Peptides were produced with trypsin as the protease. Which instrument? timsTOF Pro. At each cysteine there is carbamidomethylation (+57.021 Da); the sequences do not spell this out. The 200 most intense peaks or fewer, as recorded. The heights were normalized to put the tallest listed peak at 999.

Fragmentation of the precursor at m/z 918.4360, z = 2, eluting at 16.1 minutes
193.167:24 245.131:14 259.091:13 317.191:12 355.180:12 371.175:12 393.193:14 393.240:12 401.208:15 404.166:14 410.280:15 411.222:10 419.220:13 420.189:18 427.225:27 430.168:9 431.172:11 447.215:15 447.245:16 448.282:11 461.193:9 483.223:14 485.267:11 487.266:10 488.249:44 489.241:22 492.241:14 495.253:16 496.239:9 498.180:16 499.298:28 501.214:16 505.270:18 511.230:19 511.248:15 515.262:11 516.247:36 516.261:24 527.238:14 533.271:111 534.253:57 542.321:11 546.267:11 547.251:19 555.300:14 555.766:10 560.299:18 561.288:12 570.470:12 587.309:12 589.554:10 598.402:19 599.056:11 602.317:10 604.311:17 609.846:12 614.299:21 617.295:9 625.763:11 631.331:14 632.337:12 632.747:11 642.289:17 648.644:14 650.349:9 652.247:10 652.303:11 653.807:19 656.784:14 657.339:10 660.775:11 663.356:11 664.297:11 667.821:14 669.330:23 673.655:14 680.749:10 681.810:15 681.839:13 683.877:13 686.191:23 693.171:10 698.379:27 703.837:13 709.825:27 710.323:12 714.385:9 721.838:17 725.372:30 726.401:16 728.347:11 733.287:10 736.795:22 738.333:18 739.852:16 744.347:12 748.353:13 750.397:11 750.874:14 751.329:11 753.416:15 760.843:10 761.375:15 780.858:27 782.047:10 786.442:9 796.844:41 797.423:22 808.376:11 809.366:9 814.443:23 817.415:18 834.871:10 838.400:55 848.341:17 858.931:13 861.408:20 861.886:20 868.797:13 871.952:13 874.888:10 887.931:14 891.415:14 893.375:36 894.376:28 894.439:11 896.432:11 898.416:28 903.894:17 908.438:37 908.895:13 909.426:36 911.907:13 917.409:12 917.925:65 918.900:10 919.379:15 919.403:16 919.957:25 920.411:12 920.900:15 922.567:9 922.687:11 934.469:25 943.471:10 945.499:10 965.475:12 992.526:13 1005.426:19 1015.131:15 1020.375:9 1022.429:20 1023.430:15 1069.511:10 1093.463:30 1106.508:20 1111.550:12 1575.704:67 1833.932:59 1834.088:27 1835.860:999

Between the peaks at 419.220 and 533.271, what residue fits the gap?
Gap: 114.051 | Match: asparagine (N) | Residue mass: 114.043

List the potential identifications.
LFGTNPIAETEESGNEK
Confidence in the match: almost certain
Other contenders: n/a

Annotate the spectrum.
419.22 [b4]; 447.22 [y4]; 515.26 [b5-H2O]; 516.25 [b5-NH3]; 533.27 [b5]; 534.25 [y5]; 652.30 [y12^2]; 751.33 [y14-NH3^2]; 797.42 [b8-NH3]; 814.44 [b8]; 861.89 [y16^2]; 893.38 [y8]; 894.38 [y8 iso1]; 909.43 [p-H2O^2]; 943.47 [b9]; 1022.43 [y9]; 1023.43 [y9 iso1]; 1093.46 [y10]; 1575.70 [y15]; 1835.86 [p]

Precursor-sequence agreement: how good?
The error is -0.6 ppm relative to the theoretical m/z of 918.4365.

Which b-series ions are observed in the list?
b4, b5, b8 and b9.

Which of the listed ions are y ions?
y4, y5, y8, y9, y10, y12, y15 and y16.

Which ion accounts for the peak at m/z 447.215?
The peak at m/z 447.215 is the ion y4, which here means the last 4 residues (GNEK), charge 1+.